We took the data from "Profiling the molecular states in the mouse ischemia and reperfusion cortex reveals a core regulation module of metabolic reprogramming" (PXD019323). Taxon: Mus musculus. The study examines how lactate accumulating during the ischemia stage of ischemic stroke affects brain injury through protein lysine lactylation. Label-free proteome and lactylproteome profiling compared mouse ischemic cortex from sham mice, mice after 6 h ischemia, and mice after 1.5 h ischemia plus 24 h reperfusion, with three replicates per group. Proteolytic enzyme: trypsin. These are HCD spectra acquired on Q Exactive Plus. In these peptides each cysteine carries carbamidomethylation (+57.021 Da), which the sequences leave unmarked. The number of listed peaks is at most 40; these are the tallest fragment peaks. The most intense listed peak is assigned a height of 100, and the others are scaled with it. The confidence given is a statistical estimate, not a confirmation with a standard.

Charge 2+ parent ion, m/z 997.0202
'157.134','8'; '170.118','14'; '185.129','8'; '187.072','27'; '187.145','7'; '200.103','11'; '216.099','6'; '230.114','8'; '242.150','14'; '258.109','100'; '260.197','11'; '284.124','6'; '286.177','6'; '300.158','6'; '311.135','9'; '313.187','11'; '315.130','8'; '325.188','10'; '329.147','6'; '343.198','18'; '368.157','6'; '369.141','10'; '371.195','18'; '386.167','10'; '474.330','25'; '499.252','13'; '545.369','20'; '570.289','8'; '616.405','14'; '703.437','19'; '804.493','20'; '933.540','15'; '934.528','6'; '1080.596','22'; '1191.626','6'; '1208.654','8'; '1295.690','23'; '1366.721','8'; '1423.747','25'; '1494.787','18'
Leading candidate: ADALQAGASQFETSAAK(+86.04)LK, fairly confident
Modified residues: hydroxyisobutyrylation on K17
Elemental formula: C86H141N23O31
Precursor error: +4.7 ppm
Matched intensity: 82%
Bonds covered: 15 of 18
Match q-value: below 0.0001
Order not shown by the fragments: A1-D2, F11-E12, L18-K19
Ion assignments: 157.134 (internal AL-CO), 185.129 (internal AL), 187.072 (b2), 200.103 (internal QA), 216.099 (internal SQ), 230.114 (a3), 242.150 (internal LQ), 258.109 (b3), 260.197 (y2), 286.177 (internal AK(+86.04)), 300.158 (internal DAL), 313.187 (internal ALQ), 343.198 (a4), 371.195 (b4), 474.330 (y3), 499.252 (b5), 545.369 (y4), 570.289 (b6), 616.405 (y5), 703.437 (y6), 804.493 (y7), 1080.596 (y9), 1191.626 (y10-NH3), 1208.654 (y10), 1295.690 (y11), 1366.721 (y12), 1423.747 (y13), 1494.787 (y14)